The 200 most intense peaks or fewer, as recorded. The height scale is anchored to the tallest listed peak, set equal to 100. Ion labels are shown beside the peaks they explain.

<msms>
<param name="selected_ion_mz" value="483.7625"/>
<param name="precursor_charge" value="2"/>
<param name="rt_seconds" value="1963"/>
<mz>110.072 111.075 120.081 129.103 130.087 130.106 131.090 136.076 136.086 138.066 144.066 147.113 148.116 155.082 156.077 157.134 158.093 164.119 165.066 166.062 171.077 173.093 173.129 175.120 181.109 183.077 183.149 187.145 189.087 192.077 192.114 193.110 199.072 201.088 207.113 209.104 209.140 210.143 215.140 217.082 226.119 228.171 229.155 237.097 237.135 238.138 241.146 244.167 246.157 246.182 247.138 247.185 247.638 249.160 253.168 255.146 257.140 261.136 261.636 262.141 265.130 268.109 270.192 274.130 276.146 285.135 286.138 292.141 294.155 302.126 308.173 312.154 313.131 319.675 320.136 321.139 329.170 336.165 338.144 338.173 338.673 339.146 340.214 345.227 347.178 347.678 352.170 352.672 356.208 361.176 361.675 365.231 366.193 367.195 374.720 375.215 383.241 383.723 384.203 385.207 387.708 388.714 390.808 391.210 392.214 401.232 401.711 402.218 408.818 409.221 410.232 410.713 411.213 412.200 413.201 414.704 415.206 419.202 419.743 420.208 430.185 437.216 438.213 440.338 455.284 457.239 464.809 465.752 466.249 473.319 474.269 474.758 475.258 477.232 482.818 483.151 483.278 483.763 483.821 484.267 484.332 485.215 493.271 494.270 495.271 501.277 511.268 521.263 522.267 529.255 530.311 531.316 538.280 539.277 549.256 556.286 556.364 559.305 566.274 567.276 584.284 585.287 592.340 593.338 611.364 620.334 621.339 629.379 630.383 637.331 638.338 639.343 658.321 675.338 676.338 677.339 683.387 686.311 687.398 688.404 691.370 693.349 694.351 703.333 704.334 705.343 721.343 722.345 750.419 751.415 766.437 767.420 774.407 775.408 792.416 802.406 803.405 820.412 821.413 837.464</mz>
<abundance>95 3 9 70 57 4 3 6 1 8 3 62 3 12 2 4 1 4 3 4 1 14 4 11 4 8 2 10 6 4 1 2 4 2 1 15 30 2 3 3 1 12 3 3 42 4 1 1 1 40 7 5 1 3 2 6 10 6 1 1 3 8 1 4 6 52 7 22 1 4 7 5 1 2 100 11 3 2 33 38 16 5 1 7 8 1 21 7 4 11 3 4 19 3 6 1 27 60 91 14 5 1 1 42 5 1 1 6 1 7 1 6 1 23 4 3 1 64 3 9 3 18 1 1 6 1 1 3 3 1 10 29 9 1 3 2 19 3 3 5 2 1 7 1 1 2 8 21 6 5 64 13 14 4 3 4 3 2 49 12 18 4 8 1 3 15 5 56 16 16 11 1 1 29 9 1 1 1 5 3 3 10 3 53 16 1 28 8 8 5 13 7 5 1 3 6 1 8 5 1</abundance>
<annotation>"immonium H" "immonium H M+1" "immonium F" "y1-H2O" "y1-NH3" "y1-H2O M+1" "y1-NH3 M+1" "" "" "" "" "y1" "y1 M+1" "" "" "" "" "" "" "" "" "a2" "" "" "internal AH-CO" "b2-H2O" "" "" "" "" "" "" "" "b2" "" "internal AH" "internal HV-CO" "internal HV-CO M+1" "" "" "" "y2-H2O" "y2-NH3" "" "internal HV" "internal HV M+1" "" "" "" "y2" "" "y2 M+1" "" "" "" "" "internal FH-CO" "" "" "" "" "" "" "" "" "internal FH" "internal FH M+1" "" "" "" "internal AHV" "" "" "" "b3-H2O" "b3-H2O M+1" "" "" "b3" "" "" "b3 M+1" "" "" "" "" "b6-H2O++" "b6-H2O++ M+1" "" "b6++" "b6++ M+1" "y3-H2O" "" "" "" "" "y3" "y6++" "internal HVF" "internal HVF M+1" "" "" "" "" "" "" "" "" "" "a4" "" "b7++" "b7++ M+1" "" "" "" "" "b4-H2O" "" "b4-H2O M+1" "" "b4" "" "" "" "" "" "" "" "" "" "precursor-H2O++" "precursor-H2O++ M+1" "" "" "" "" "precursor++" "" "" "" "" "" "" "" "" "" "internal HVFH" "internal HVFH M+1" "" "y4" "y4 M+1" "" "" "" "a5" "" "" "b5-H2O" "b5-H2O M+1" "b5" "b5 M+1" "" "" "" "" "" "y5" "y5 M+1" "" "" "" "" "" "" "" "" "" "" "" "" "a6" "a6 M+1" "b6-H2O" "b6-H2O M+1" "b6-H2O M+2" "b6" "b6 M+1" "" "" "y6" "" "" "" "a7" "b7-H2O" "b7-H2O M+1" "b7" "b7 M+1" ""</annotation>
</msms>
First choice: EAHVFHVK
Confidence in the match: confident, 99%
Mods: none; Molecular formula: C45H67N13O11; Theoretical neutral mass: 965.5083 Da; Precursor mass error: +2.2 ppm; Intensity explained: 69%; Backbone bonds with an ion: 6 of 7; Protein: Heat shock 70 kDa protein 6 (HSPA6, P17066); Protein positions: 545-552; Observed mass: 965.510 Da

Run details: This one is from Homo sapiens. Fragmentation | HCD.